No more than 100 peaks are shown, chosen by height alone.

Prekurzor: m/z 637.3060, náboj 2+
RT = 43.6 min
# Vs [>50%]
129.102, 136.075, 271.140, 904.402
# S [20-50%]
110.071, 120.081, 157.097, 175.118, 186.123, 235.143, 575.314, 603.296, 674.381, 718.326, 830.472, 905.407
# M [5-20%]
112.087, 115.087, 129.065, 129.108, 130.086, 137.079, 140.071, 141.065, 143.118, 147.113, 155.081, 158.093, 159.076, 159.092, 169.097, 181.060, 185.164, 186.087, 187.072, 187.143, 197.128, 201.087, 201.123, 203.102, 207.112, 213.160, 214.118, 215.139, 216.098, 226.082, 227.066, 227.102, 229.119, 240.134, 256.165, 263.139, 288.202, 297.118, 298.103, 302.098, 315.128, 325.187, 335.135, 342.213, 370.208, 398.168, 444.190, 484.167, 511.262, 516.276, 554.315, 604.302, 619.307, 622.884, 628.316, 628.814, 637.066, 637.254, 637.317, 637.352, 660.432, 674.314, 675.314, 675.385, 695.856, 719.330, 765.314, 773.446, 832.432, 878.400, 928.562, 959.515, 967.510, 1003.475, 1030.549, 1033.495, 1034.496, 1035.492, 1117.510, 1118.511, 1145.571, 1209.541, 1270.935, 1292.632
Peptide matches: {"GVNVWDGFSHR": 0.99}
Modifications: none | Chemical formula: C57H80N18O16 | Error: -2.0 ppm | Share of listed intensity explained: 39% | Precursor neutral mass: 1272.597 Da | Stretches of unproven order: G1-V2, G7-H10
What each peak is:
110.07: H immonium
112.09: R-NH3 immonium
120.08: F immonium
129.10: a2
157.10: b2
158.09: y1-NH3
159.09: W immonium
175.12: y1
271.14: b3
342.21: a4
370.21: b4
444.19: y7-NH3^2
603.30: y5
604.30: y5 iso1
718.33: y6
719.33: y6 iso1
904.40: y7
905.41: y7 iso1
1003.48: y8
1117.51: y9
1118.51: y9 iso1
Probably mixed in: QDAEGVVSAELR [z=2] - y2 288.20, b3 315.13, y5 575.31, y6 674.38, y7 773.45, y8 830.47, y9 959.52, y10 1030.55, y11 1145.57

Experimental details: The sample: organism: Brassica napus; material: rapeseed protein isolate; extract: alkaline extraction, acid precipitation, soluble at pH 7.2, ultrafiltration 3 kDa. The proteins underwent trypsin digestion. The fragmentation method was HCD, and the measurements were made on Orbitrap Exploris 480.